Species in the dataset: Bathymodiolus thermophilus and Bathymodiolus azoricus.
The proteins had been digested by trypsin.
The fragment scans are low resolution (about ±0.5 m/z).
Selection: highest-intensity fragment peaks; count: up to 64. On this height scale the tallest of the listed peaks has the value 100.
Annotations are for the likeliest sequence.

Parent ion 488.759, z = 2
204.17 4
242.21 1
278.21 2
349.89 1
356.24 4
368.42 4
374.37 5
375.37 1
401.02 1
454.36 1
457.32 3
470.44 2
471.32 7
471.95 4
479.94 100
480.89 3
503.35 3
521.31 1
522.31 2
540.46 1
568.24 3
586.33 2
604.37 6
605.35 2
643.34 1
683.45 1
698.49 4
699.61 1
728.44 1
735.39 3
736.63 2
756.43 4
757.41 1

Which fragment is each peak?
204.17 y2
368.42 y7^2+
374.37 y4
375.37 y4 M+1
457.32 b4-NH3
479.94 p-H2O^2+
503.35 y5
604.37 y6
605.35 y6 M+1
735.39 y7
756.43 b7-NH3
757.41 b7-NH3 M+1

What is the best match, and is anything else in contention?
QLMTEGIGK
Confidence in the match: firm, 99%

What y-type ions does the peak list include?
y2, y4, y5, y6 and y7.

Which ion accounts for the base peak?
The identity of the m/z 479.94 peak is p-H2O^2+: the whole peptide after loss of water.